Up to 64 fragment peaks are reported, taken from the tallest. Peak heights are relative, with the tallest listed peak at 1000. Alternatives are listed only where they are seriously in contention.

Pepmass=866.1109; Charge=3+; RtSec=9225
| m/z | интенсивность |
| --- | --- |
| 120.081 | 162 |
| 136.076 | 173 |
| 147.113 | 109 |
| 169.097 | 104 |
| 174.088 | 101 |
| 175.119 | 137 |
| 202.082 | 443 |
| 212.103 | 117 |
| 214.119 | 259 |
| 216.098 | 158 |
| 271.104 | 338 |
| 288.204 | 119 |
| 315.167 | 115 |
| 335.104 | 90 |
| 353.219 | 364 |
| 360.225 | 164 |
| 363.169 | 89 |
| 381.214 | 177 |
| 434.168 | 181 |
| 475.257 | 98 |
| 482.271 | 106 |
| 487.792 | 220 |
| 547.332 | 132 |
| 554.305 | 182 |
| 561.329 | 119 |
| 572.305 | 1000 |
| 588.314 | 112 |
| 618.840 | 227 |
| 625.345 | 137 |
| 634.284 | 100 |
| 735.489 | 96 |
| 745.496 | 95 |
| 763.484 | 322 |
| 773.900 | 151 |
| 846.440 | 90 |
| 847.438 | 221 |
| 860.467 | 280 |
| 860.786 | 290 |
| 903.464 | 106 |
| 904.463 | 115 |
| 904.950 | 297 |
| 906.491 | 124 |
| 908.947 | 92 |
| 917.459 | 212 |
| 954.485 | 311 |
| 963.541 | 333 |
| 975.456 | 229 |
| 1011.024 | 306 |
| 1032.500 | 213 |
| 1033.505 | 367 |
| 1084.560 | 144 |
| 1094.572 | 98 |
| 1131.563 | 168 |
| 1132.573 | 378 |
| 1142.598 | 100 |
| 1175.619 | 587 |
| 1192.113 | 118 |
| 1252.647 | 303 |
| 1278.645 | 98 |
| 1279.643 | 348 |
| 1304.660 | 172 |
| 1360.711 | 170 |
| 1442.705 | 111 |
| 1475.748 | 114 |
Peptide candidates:
- VNTNFLVDFGK[+57.0215]EPDGPALAHEIR | 0.75
Assigned peaks: {"immonium F": 120.08, "y1": 175.12, "b2": 214.12, "y2": 288.20, "b3": 315.17, "int PALA": 353.22, "int FLV": 360.23, "int TNF": 363.17, "int FLVD": 475.26, "y9++": 482.27, "y4": 554.31, "y11++": 588.31, "y5": 625.35, "y14++": 773.90, "y15++": 847.44, "b8": 903.46, "b8 isotope": 904.46, "y16++": 904.95, "y17++": 954.49, "y9": 963.54, "y18++": 1011.02, "b9-NH3": 1033.51, "y19++": 1084.56, "y20-H2O++": 1132.57, "y11": 1175.62, "y21++": 1192.11, "y12": 1304.66}

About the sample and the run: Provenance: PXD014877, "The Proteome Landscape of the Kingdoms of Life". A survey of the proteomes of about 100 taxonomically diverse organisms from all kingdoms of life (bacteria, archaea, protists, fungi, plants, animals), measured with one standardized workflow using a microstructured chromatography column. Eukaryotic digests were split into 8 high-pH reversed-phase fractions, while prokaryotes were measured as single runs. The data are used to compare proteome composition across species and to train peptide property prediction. Conditions of this sample: organism: Gallus gallus; fraction: high-pH fraction 7. The digest was prepared with trypsin. Run on Q Exactive, fragmented with HCD.